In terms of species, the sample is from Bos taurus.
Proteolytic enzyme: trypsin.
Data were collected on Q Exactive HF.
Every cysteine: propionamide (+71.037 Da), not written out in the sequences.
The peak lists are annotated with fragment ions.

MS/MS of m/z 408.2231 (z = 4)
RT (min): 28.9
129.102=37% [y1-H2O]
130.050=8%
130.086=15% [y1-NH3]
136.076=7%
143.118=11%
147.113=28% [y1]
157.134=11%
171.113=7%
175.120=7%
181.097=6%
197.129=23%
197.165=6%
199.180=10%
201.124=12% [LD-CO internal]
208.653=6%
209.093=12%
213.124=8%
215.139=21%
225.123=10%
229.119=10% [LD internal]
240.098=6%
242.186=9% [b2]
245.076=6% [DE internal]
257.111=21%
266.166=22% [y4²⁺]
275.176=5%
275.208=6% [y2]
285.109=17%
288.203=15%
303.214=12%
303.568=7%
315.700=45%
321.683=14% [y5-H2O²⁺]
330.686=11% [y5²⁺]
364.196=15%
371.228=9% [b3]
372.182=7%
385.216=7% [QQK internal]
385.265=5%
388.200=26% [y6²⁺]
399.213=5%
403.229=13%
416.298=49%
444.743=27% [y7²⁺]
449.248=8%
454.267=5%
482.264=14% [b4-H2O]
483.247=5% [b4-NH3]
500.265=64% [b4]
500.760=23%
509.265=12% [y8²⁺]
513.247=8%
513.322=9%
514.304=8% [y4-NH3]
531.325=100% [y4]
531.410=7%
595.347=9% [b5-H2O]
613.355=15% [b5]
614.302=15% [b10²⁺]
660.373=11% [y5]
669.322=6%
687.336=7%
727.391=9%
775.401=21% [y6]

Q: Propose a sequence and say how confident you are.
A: KLEELELDEQQKK - 99%

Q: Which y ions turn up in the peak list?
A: y1, y2, y4, y5, y6, y7 and y8.

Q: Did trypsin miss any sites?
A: 2, after K1 and K12.

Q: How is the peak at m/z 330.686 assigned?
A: The peak at m/z 330.686 belongs to y5²⁺, i.e. the last 5 residues (EQQKK), charge 2+.